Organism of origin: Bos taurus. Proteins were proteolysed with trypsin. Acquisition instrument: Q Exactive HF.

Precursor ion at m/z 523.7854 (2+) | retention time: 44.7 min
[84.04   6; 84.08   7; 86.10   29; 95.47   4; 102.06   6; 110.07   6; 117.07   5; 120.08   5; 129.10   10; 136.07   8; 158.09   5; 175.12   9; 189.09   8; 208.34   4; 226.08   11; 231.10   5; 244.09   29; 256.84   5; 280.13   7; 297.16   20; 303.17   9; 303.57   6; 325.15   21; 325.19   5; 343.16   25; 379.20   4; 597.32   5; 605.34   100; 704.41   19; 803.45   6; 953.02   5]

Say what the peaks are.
[(84.04, "E-H2O immonium"), (86.10, "L/I immonium"), (102.06, "a1"), (136.07, "Y immonium"), (158.09, "y1-NH3"), (175.12, "y1"), (226.08, "b2-H2O"), (244.09, "b2"), (303.17, "y5²⁺"), (325.15, "b3-H2O"), (343.16, "b3"), (605.34, "y5"), (704.41, "y6")]

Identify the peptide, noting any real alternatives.
ENVVPLYGR (0.99)

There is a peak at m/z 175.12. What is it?
The m/z 175.12 peak is y1, meaning the last residue (R), charge 1+.

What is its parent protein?
E3 ubiquitin-protein ligase RNF (RNF5, A0A3Q1ME24), residues 74 to 82.